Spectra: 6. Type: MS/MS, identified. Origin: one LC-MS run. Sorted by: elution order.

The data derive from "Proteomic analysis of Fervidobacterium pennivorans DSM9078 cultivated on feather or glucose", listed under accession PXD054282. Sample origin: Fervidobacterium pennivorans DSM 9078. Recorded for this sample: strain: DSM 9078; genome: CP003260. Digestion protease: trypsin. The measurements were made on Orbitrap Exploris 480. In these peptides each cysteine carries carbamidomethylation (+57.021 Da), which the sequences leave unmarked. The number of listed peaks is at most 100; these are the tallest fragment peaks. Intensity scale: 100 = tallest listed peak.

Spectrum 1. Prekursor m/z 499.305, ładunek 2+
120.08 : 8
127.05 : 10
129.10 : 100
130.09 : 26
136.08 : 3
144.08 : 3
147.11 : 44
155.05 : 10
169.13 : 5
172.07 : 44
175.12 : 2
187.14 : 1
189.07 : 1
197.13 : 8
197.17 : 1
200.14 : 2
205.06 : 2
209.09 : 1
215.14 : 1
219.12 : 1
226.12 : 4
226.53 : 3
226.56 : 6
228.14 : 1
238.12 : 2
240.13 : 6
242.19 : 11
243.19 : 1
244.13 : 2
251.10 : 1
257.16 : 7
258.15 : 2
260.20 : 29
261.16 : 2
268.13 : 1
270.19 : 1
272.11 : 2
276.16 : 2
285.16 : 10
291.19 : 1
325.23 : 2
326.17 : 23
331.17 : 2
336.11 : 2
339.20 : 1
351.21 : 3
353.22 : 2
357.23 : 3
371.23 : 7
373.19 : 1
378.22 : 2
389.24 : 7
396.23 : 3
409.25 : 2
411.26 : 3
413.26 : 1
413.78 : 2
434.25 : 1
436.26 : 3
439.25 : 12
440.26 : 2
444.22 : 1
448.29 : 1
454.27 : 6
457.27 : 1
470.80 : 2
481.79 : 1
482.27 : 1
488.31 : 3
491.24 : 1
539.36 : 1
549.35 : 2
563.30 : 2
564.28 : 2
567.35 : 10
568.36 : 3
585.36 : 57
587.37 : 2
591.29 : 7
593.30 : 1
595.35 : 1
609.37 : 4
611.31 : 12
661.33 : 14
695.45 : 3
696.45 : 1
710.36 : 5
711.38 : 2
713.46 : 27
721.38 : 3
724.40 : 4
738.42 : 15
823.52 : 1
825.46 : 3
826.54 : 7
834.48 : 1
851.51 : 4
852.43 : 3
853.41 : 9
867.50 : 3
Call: GNIKPVELK (high)
Bonds covered: 8 of 8
Protein: Uncharacterized protein (Ferpe_2000, H9UEV5)
Taxon: Fervidobacterium pennivorans
Peak annotations: 129.10 y1-H2O, 585.36 y5, 172.07 b2, 147.11 y1, 260.20 y2, 713.46 y6, 130.09 y1-NH3, 326.17 internal PVE, 738.42 b7, 439.25 internal PVEL, 242.19 y2-H2O, 285.16 b3, 567.35 y5-H2O, 155.05 b2-NH3, 197.13 internal PV, 389.24 y3, 826.54 y7, 257.16 a3, 371.23 y3-H2O, 454.27 internal KPVE, 169.13 internal PV-CO, 609.37 b6, 851.51 b8, 488.31 y4, 396.23 b4-NH3, 357.23 y6^2, 721.38 b7-NH3, 144.08 a2, 695.45 y6-H2O, 200.14 internal NI-CO, 325.23 internal KPV, 470.80 y8^2, 413.78 y7^2, 413.26 b4, 268.13 b3-NH3, 834.48 b8-NH3, 228.14 internal NI

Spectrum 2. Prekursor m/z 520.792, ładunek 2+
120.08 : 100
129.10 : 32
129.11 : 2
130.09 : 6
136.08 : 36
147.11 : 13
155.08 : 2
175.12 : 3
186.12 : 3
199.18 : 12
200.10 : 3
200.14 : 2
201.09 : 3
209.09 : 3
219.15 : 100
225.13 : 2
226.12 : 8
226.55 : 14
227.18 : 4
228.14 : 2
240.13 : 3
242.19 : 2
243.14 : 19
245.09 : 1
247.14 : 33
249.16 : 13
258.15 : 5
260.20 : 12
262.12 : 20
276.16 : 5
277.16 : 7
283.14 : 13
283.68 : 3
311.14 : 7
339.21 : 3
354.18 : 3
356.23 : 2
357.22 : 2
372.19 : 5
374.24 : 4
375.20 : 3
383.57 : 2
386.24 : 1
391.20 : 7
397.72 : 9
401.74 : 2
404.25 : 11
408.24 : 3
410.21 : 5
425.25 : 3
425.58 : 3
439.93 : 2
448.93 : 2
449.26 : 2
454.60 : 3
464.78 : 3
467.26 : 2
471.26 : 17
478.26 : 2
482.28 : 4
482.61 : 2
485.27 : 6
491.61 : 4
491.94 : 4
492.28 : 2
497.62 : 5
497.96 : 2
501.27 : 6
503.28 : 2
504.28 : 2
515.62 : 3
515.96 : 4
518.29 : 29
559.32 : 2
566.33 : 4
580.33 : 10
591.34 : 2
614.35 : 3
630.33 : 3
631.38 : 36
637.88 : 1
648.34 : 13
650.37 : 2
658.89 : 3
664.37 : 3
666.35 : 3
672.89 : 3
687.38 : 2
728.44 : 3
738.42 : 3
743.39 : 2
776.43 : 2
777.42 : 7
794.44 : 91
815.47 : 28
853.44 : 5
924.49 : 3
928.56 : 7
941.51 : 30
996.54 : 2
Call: VFYINKEK (high)
Bonds covered: 7 of 7
Protein: M18 family aminopeptidase (Ferpe_0782, H9UBK6)
Taxon: Fervidobacterium pennivorans
Peak annotations: 120.08 Imm-F, 219.15 a2, 794.44 y6, 631.38 y5, 136.08 Imm-Y, 247.14 b2, 129.10 y1-H2O, 941.51 y7, 518.29 y4, 243.14 internal NK, 471.26 y7^2, 249.16 internal YI-CO, 283.14 internal FY-CO, 147.11 y1, 404.25 y3, 397.72 y6^2, 311.14 internal FY, 277.16 internal YI, 391.20 internal YIN, 777.42 y6-NH3, 501.27 y4-NH3, 485.27 internal INKE, 130.09 y1-NH3, 276.16 y2, 372.19 internal NKE, 410.21 b3, 258.15 y2-H2O, 614.35 y5-NH3, 924.49 y7-NH3, 354.18 internal NKE-H2O, 776.43 y6-H2O, 356.23 internal INK, 228.14 internal IN, 200.14 internal IN-CO, 386.24 y3-H2O

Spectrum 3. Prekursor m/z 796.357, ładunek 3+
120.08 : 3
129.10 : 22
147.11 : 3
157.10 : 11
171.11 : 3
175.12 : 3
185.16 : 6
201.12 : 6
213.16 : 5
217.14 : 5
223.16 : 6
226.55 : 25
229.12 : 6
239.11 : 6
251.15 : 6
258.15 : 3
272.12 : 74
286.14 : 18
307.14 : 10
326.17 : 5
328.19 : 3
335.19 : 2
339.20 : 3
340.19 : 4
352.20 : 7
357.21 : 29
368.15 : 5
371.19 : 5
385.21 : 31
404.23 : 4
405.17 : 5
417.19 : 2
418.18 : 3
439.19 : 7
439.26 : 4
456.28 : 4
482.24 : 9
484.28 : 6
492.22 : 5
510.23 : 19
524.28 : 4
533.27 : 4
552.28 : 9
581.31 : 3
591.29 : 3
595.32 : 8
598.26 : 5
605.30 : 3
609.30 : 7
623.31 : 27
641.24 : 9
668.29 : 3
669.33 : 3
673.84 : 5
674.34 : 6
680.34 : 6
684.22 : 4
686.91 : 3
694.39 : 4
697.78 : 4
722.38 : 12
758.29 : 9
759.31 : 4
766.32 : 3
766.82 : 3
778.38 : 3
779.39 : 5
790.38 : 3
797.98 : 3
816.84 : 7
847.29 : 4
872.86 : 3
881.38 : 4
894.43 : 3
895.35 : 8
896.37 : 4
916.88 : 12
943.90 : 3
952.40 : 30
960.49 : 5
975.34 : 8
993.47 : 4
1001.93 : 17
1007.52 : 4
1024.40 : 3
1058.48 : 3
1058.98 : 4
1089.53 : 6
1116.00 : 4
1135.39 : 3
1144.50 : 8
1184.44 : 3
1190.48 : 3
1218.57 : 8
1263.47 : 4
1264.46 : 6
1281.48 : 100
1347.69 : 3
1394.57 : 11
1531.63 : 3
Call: VGDLVAAETHIPCEHCYQCK (high)
Bonds covered: 17 of 19
Protein: Theronine dehydrogenase-like Zn-dependent dehydrogenase (Ferpe_1637, H9UDV2)
Taxon: Fervidobacterium pennivorans
Peak annotations: 1281.48 y9, 272.12 b3, 385.21 b4, 952.40 y15^2, 357.21 a4, 129.10 a2, 286.14 internal GDL, 1001.93 y16^2, 916.88 y14^2, 1394.57 y10, 157.10 b2, 307.14 y2, 758.29 y5, 641.24 y9^2, 895.35 y6, 1144.50 y19^2, 352.20 internal THI, 816.84 y12^2, 439.19 internal AETH, 201.12 internal DL-CO, 1264.46 y9-NH3, 223.16 internal HI-CO, 239.11 internal TH, 185.16 internal LV-CO, 484.28 b5, 229.12 internal DL, 251.15 internal HI, 213.16 internal LV, 371.19 internal VAAE, 598.26 y4, 368.15 internal ETH, 697.78 y10^2, 1058.98 y17^2 13C, 847.29 internal PCEHCY, 1263.47 y9-H2O, 684.22 internal PCEHC, 1116.00 y18^2, 766.82 y11^2 13C, 766.32 y11^2, 1024.40 y7, 1184.44 y8, 147.11 y1, 328.19 internal DLV, 1058.48 y17^2, 418.18 y3-NH3, 1531.63 y11, 872.86 y13-NH3^2, 943.90 y15-NH3^2, 171.11 internal VA, 417.19 y3-H2O

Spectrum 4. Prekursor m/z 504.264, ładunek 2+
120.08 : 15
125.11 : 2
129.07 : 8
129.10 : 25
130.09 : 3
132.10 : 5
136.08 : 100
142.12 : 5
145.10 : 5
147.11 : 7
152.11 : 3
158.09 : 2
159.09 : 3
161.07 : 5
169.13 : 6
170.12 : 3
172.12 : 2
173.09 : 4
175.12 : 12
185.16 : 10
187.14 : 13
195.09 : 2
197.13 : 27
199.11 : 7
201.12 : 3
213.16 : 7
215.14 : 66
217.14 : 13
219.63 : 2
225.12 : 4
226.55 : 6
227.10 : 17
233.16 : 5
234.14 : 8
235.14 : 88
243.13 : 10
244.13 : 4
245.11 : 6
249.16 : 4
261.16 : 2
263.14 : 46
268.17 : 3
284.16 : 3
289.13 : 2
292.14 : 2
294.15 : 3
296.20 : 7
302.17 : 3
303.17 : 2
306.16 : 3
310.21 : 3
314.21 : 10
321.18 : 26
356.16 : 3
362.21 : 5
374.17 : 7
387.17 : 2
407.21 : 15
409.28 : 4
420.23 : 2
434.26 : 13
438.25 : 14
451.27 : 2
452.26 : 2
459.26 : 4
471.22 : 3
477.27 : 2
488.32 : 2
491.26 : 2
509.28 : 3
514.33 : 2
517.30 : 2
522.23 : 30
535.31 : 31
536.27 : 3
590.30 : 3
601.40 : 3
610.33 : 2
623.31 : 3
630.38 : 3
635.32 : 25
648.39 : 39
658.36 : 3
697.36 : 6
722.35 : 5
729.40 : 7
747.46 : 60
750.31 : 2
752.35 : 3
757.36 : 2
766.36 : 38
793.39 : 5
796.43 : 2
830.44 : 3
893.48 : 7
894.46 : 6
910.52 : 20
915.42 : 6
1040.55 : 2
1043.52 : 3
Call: LTAWELM(ox)K (fairly high)
Bonds covered: 5 of 7
Protein: Methylthioribose-1-phosphate isomerase (mtnA, H9U9M0)
Taxon: Fervidobacterium pennivorans
Peak annotations: 215.14 b2, 197.13 b2-H2O, 129.10 y1-H2O, 187.14 a2, 147.11 y1, 729.40 y6-CH4SO, 793.39 y6, 722.35 y5, 159.09 Imm-W, 294.15 y2, 130.09 y1-NH3, 830.44 y7-CH4SO, 268.17 b3-H2O, 658.36 y5-CH4SO, 536.27 y4
Likely co-fragmented peptide: EIPEFPVSTAPGHK (3+), giving 243.13 b2, 438.25 y4, 509.28 y5, 610.33 y6, 697.36 y7, 796.43 y8, 893.48 y9, 1040.55 y10

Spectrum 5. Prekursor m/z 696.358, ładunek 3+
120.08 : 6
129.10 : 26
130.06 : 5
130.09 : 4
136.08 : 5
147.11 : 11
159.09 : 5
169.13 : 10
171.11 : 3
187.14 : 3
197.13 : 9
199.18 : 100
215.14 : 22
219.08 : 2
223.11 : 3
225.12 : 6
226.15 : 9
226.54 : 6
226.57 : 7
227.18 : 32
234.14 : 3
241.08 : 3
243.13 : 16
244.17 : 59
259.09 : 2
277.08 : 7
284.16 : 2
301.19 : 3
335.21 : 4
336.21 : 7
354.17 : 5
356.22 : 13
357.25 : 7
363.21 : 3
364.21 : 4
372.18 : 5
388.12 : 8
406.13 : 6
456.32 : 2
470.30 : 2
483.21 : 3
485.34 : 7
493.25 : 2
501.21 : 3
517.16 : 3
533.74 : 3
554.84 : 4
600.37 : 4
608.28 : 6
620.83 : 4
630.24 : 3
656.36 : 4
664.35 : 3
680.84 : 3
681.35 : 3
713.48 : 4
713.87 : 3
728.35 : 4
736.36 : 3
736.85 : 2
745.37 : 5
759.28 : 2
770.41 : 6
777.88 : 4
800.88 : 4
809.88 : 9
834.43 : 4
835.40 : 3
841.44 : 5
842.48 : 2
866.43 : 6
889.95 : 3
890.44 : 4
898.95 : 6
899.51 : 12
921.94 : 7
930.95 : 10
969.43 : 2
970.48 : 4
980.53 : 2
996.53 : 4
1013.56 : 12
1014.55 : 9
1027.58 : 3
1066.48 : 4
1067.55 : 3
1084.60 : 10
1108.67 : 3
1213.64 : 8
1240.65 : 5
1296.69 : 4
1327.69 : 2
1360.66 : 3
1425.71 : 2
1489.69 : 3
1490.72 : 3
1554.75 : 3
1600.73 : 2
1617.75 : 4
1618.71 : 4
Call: LIELEEM(ox)EANGELDKLPK (high)
Bonds covered: 14 of 17
Protein: Small ribosomal subunit protein uS2 (rpsB, H9UEI6)
Taxon: Fervidobacterium pennivorans
Peak annotations: 199.18 a2, 244.17 y2, 227.18 b2, 129.10 y1-H2O, 215.14 internal IE-CO, 243.13 internal IE, 356.22 b3, 1013.56 y9, 899.51 y8, 147.11 y1, 930.95 y16^2, 1084.60 y10, 226.15 y2-H2O, 809.88 y14^2, 1213.64 y11, 388.12 internal EEM(ox)-H2O, 357.25 y3, 485.34 y4, 921.94 y16-H2O^2, 277.08 internal EM(ox), 898.95 y16-CH4SO^2, 866.43 y15^2, 406.13 internal EEM(ox), 225.12 internal IE-H2O, 372.18 internal ELE, 745.37 y13^2, 354.17 internal ELE-H2O, 130.09 y1-NH3, 600.37 y5, 800.88 y14-H2O^2, 996.53 y9-NH3, 834.43 y15-CH4SO^2, 1296.69 y12-CH4SO, 681.35 y12^2 13C, 736.36 y13-H2O^2, 680.84 y12^2, 1360.66 y12, 241.08 internal EE-H2O, 259.09 internal EE, 470.30 internal LDKL, 1600.73 y14-H2O, 1425.71 y13-CH4SO, 736.85 y13-NH3^2

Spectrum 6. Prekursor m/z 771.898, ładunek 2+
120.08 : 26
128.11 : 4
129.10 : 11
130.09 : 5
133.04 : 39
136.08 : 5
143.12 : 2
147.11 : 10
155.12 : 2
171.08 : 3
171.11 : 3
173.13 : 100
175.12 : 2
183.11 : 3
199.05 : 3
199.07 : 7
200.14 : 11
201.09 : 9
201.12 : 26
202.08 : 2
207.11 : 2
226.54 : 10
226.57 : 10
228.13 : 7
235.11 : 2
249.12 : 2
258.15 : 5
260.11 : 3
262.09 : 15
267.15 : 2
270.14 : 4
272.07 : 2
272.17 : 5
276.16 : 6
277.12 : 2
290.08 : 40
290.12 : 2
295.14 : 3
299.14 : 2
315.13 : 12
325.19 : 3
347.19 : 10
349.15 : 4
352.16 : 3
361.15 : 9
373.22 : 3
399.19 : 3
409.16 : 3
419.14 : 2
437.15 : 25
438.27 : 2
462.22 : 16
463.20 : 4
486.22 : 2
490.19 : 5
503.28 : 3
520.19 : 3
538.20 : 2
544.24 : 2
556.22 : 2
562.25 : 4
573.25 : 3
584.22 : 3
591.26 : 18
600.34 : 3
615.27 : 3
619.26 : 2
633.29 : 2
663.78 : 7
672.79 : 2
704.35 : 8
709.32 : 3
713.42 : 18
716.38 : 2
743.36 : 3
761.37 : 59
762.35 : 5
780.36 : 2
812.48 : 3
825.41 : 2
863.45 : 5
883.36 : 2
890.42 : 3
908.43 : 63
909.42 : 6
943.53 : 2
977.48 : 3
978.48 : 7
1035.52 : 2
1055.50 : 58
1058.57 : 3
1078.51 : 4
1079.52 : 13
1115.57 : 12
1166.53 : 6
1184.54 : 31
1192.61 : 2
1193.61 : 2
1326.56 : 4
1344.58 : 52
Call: AEDIGNMVPLNIEK (fairly high)
Bonds covered: 8 of 13
Protein: ABC transporter substrate-binding protein (ENT78_10490, A0A7V4KFC6)
Taxon: Fervidobacterium pennivorans
Peak annotations: 713.42 y6, 129.10 y1-H2O, 147.11 y1, 201.09 b2, 276.16 y2, 909.42 b9-H2O, 258.15 y2-H2O, 130.09 y1-NH3, 812.48 y7, 503.28 y4, 943.53 y8, 486.22 b5
Likely co-fragmented peptide: TVCEFFGLEDAEK (2+), giving 201.12 b2, 347.19 y3, 361.15 b3, 462.22 y4, 490.19 b4, 591.26 y5, 704.35 y6, 761.37 y7, 908.43 y8, 1055.50 y9, 1184.54 y10, 1344.58 y11